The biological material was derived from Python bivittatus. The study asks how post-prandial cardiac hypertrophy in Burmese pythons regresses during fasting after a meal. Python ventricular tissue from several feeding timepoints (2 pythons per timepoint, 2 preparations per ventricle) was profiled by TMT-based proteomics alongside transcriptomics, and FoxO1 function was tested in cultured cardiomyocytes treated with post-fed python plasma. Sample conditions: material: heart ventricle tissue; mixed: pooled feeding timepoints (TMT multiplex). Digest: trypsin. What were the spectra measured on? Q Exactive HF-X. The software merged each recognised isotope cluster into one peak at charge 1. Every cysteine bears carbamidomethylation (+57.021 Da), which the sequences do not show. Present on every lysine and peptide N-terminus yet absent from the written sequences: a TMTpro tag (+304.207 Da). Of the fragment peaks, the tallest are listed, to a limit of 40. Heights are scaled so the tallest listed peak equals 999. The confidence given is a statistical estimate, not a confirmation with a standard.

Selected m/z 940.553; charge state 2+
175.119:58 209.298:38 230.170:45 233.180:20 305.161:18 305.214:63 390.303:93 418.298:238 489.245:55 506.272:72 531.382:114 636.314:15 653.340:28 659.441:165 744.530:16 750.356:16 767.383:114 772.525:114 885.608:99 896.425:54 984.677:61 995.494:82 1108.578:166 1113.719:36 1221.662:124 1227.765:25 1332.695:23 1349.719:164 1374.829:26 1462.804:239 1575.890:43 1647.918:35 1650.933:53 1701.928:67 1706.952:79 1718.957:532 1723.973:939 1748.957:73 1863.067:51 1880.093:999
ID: LLQIIVENFPSFR
P(correct): 99%
Monoisotopic mass: 1879.0892 Da
Matched intensity: 62%
Cleavages seen: 10 of 12
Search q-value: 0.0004
Organism: Python bivittatus
Precursor neutral mass: 1879.091 Da
What each peak is: y1 175.119 | y2-NH3 305.161 | intact tag 305.214 | a1 390.303 | b1 418.298 | y4-NH3 489.245 | y4 506.272 | b2 531.382 | y5-NH3 636.314 | y5 653.340 | b3 659.441 | a4 744.530 | y6-NH3 750.356 | y6 767.383 | b4 772.525 | b5 885.608 | y7 896.425 | b6 984.677 | y8 995.494 | y9 1108.578 | b7 1113.719 | y10 1221.662 | b8 1227.765 | y11-NH3 1332.695 | y11 1349.719 | b9 1374.829 | y12 1462.804 | prec 1880.093